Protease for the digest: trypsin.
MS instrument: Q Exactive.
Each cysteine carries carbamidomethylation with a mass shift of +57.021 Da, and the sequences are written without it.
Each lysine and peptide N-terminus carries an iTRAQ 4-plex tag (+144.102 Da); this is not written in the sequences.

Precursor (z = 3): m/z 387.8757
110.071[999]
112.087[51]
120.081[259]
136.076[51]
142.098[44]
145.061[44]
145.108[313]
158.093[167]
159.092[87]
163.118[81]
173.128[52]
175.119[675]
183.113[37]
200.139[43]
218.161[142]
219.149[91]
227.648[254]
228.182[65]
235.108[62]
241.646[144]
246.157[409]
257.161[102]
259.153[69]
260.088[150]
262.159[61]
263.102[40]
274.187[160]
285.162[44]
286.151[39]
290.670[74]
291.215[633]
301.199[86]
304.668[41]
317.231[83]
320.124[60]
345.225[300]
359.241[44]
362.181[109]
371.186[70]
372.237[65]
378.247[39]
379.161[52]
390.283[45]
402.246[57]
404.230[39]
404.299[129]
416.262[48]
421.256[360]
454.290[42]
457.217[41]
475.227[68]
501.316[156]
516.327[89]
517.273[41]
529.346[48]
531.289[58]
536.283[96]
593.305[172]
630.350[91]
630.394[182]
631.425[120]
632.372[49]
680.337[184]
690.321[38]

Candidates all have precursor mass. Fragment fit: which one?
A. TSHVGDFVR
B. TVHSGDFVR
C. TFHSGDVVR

B fits best.

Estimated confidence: very strong, 99%
Peak labels:
ion	m/z
H immonium	110.071
R-NH3 immonium	112.087
F immonium	120.081
int(SG)	145.061
intact tag	145.108
y1-NH3	158.093
y1	175.119
a1	218.161
int(DF-CO)	235.108
b3^2	241.646
b1	246.157
y2-NH3	257.161
int(SGD)	260.088
int(DF)	263.102
y2	274.187
b4^2	285.162
b5-H2O^2	304.668
a2	317.231
int(GDF)	320.124
b2	345.225
b6-H2O^2	362.181
b6^2	371.186
y3-NH3	404.230
y3	421.256
a3	454.290
y4	536.283
y5	593.305
y6	680.337